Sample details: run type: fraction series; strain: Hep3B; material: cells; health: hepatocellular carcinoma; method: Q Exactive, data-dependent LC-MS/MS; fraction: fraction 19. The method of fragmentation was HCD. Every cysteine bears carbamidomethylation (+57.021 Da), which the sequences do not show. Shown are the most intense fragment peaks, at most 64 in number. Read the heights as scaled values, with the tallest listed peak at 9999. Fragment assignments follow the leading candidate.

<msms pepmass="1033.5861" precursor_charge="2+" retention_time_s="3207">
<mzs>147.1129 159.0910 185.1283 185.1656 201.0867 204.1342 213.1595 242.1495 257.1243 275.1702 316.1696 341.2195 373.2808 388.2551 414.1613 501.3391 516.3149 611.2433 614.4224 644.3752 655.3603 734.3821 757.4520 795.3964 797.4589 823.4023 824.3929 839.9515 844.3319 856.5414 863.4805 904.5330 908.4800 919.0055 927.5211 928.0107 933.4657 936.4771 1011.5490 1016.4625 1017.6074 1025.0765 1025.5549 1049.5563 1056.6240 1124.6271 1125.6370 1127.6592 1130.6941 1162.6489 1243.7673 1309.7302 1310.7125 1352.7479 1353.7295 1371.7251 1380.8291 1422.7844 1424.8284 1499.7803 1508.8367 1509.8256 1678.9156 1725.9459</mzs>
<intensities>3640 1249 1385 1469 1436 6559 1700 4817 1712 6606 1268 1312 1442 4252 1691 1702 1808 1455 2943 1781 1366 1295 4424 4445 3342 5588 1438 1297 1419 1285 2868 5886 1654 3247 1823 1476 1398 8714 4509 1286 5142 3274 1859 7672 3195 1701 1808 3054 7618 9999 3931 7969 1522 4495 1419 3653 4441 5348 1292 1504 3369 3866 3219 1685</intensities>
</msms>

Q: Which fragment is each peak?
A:
| m/z | ion |
|---|---|
| 147.1129 | y1 +K |
| 204.1342 | y2 +G |
| 275.1702 | y3 +A |
| 388.2551 | y4 +L |
| 516.3149 | y5 +Q |
| 644.3752 | y6 +Q |
| 757.4520 | y7 +L |
| 904.5330 | y8 +F |
| 1017.6074 | y9 +L |
| 1130.6941 | y10 +L |
| 1243.7673 | y11 +L |
| 1380.8291 | y12 +H |
| 1725.9459 | y15 +TED |
| 863.4805 | y15++ |
| 927.5211 | y16++ +Q |
| 213.1595 | b2 +LV |
| 341.2195 | b3 +Q |
| 823.4023 | b7 |
| 936.4771 | b8 +L |
| 1049.5563 | b9 +L |
| 1162.6489 | b10 +L |
| 1309.7302 | b11 +F |
| 655.3603 | b11++ |
| 1422.7844 | b12 +L |
| 1678.9156 | b14 +QQ |
| 839.9515 | b14++ |
| 919.0055 | y16-NH3++ |
| 185.1656 | a2 |
| 795.3964 | a7 |
| 908.4800 | a8 |
| 1025.0765 | prec-NH3++ |
| 185.1283 | LA internal |
| 242.1495 | LQ internal |
| 257.1243 | QQ internal |

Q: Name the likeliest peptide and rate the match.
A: LVQTEDHLLLFLQQLAGK - high

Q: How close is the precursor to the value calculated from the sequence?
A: Compared with the calculated m/z (1033.5859), the error amounts to +0.2 ppm.

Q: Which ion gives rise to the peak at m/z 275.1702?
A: Peak at m/z 275.1702, assigned y3: the last 3 residues (AGK), charge 1+.

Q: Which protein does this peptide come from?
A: ER membrane protein complex subunit 1 (EMC1, Q8N766), residues 422 to 439.

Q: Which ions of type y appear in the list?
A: y1, y2, y3, y4, y5, y6, y7, y8, y9, y10, y11, y12, y15 and y16.